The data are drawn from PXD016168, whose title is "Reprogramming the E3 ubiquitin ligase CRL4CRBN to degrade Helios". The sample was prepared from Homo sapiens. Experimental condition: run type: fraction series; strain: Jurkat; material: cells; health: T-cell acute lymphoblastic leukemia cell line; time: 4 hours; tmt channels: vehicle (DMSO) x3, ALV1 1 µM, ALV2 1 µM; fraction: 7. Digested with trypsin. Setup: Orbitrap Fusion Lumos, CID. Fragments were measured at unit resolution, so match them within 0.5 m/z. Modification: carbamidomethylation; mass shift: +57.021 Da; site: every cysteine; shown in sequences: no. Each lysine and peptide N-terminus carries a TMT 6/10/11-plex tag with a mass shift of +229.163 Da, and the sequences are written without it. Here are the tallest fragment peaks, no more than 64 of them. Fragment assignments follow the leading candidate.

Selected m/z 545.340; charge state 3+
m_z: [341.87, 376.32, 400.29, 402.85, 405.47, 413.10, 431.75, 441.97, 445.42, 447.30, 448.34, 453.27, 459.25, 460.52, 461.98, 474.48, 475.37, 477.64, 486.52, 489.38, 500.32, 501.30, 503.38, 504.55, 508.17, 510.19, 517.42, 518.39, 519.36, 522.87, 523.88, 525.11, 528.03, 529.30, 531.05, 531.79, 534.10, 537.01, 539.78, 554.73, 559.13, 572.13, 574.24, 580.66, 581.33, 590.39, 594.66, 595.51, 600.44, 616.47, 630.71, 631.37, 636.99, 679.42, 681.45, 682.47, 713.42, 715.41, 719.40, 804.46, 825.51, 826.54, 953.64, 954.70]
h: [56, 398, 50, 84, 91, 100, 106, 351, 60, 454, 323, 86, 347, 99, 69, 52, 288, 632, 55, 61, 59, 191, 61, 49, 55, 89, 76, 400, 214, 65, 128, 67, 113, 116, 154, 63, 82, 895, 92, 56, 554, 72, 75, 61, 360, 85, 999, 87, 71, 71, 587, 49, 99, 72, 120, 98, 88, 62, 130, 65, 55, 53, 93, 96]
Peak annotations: y2 +KA (447.30), y3 +A (518.39), y4 +Y (681.45), y6++ +GA (405.47), y7++ +I (461.98), b5 (825.51), b6++ +G (441.97), b7 +A (953.64), b7++ (477.64), b8++ +Y (559.13), b9++ +A (594.66), y3-H2O (500.32), y3-NH3 (501.30), b3-H2O (581.33)
Proposed sequence: QQLLIGAYAKA
Estimated confidence: 85%
Modifications: only the fixed ones; Elemental formula: C70[13C]8H130N16[15N]2O19; Theoretical neutral mass: 1632.9969 Da; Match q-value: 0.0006; Protein's organism: Homo sapiens; Measured neutral mass: 1632.998 Da; Order not shown by the fragments: Q1-L4, K10-A11